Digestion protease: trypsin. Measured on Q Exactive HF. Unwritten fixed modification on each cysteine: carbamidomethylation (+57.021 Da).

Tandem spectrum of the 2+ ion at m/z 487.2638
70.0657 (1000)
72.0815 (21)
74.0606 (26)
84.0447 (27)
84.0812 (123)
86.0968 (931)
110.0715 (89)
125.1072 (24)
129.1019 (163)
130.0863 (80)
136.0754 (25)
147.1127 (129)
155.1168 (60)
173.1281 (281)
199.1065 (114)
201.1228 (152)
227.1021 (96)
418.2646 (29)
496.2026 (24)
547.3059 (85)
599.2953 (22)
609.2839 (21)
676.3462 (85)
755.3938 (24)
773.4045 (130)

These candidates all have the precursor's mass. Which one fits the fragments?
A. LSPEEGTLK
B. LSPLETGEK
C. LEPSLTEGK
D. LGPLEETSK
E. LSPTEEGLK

A
Series b and y, matched ions: 6 for A, 4 for B, 2 for C, 1 for D and 4 for E.

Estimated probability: 0.99
Assigned peaks: 70.0657 [immonium P]; 74.0606 [immonium T]; 84.0447 [immonium E-H2O]; 84.0812 [immonium K-NH3]; 86.0968 [immonium L/I]; 129.1019 [y1-H2O]; 130.0863 [y1-NH3]; 147.1127 [y1]; 173.1281 [a2]; 199.1065 [int. PE-CO]; 201.1228 [b2]; 227.1021 [int. PE]; 418.2646 [y4]; 547.3059 [y5]; 676.3462 [y6]; 755.3938 [y7-H2O]; 773.4045 [y7]